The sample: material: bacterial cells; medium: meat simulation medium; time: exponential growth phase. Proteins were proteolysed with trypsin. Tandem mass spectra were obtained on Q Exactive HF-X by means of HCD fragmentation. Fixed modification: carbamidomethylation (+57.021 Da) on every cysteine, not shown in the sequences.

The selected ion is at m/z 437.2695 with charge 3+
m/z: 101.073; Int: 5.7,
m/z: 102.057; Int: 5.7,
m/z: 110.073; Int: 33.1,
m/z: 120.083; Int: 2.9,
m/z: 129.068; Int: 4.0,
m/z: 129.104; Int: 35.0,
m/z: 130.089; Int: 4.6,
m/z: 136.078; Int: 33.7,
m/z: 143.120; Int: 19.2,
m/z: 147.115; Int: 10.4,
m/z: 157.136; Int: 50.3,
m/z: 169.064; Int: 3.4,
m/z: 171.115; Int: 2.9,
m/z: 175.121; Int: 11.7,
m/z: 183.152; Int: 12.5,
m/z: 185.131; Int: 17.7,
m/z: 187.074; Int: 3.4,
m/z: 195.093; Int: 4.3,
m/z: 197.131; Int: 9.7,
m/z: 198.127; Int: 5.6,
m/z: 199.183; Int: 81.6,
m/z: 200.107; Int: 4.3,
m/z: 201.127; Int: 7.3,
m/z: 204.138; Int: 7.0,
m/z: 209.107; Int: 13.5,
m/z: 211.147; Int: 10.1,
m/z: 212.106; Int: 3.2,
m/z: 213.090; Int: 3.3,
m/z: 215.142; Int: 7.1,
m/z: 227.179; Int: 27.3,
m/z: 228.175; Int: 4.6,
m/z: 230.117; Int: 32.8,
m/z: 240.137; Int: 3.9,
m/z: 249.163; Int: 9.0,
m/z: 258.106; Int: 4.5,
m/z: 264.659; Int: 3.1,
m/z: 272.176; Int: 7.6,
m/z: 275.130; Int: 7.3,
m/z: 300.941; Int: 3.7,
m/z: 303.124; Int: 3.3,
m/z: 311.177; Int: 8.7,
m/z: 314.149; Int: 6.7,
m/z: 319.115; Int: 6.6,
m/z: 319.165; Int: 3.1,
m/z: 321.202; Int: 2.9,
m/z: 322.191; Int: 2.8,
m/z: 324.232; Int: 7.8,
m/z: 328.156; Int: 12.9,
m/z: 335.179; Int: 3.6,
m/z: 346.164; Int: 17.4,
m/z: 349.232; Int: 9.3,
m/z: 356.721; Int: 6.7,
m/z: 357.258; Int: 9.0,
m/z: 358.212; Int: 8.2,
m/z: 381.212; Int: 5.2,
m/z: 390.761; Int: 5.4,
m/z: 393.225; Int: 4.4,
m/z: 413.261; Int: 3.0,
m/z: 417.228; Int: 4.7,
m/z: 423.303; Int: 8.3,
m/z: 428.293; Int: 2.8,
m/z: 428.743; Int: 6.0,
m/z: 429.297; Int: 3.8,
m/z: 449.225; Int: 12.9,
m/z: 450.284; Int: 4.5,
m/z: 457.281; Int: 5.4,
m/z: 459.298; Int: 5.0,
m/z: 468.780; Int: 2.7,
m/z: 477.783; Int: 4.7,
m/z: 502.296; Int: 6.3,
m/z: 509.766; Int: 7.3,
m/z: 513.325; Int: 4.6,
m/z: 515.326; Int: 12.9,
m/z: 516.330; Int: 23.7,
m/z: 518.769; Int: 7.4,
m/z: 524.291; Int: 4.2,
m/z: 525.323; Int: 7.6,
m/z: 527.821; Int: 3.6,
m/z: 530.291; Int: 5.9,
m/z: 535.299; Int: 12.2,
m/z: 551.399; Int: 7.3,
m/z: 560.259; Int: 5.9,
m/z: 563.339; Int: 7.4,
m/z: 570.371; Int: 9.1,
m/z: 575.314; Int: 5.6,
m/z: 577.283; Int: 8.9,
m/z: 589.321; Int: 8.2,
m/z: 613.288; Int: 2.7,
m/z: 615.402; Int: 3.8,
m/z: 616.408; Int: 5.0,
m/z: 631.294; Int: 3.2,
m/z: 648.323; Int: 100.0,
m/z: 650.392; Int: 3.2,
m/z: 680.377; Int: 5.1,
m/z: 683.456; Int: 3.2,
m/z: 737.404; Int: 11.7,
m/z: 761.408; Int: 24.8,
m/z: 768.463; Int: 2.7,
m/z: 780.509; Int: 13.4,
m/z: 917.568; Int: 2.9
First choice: ALAHHPLLVKPN
Confidence in the match: almost certain
Other candidates: none
Modifications: none; Formula: C61H100N18O14; Monoisotopic mass: 1308.7666 Da; Matched intensity: 21%; Backbone bonds with an ion: 9 of 11; Peptide ends: one end was not made by the enzyme
Labelled peaks: {"110.073": "immonium H", "157.136": "a2", "185.131": "b2", "212.106": "y2-H2O", "213.090": "y2-NH3", "228.175": "a3", "230.117": "y2", "358.212": "y3", "390.761": "y7++", "393.225": "b4", "457.281": "y4", "502.296": "a5", "527.821": "y9++", "530.291": "b5", "563.339": "y10++", "570.371": "y5", "683.456": "y6", "780.509": "y7", "917.568": "y8"}